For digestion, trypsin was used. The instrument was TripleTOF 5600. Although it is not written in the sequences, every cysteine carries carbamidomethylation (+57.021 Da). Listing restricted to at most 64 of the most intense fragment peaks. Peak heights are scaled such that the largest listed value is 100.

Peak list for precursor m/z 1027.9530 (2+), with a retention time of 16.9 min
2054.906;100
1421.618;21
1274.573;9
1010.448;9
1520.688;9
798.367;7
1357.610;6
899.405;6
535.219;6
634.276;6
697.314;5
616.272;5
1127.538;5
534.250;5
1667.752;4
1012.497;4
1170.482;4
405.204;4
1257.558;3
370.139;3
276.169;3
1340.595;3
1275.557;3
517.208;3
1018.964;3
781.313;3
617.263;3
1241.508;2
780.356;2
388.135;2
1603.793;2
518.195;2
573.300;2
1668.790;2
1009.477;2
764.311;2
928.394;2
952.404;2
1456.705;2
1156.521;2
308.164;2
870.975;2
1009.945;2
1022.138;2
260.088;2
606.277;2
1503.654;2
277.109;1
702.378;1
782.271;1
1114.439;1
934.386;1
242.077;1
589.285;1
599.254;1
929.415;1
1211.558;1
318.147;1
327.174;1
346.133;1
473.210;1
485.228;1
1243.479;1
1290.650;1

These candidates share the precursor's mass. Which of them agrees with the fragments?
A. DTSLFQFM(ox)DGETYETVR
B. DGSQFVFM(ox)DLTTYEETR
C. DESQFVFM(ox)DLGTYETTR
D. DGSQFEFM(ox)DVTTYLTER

B fits best. Looking at matched b and y ions, we get 0 for A, 17 for B, 2 for C and 5 for D.

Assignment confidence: 0.99
Explained peaks:
b3-H2O 242.08
b3 260.09
y2 276.17
b4-H2O 370.14
y3 405.20
b5-H2O 517.21
b5-NH3 518.20
y4 534.25
b5 535.22
b6-H2O 616.27
b6-NH3 617.26
b6 634.28
y5 697.31
b7-NH3 764.31
y6-H2O 780.36
y6 798.37
y7 899.41
b8 928.39
y8 1012.50
p-H2O^2+ 1018.96
y9 1127.54
b11 1257.56
y10 1274.57
b12-H2O 1340.60
y11 1421.62
b13-H2O 1503.65
y12 1520.69
y13 1667.75
p 2054.91